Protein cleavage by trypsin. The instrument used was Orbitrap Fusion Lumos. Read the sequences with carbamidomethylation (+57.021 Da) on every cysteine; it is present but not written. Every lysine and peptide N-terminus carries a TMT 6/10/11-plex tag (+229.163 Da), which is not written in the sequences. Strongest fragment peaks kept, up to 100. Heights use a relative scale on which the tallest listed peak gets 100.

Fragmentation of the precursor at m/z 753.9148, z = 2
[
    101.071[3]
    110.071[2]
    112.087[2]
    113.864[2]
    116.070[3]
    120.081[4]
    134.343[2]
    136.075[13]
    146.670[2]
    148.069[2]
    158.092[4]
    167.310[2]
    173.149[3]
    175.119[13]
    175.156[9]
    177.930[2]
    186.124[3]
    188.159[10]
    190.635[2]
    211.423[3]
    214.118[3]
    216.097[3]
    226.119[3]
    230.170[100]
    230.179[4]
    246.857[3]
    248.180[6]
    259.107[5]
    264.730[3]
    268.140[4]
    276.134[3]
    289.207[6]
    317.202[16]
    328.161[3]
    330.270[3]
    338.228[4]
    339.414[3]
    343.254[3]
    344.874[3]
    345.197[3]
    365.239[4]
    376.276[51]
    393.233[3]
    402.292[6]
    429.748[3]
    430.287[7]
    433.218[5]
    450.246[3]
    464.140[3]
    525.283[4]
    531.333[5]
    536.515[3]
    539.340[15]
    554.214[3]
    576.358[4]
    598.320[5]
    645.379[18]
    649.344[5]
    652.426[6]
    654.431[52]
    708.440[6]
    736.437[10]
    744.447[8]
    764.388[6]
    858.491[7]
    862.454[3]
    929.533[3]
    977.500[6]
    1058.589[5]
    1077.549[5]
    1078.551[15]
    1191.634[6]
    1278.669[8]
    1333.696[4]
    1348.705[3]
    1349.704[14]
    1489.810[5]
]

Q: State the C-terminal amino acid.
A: R = arginine.

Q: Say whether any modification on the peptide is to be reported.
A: No, none.

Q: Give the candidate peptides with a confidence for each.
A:
1) SLTNVNAQFQR (99%)

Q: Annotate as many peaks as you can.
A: 230.170 = tag ion, 645.379 = b4, 317.202 = b1, 175.119 = y1, 744.447 = b5, 858.491 = b6, 430.287 = b2, 289.207 = a1, 402.292 = a2, 649.344 = y5, 433.218 = y3-NH3, 1077.549 = y9, 531.333 = b3, 120.081 = imm F, 158.092 = y1-NH3, 862.454 = y7, 328.161 = int(NVN), 929.533 = b7, 450.246 = y3, 101.071 = imm Q, 112.087 = imm R-NH3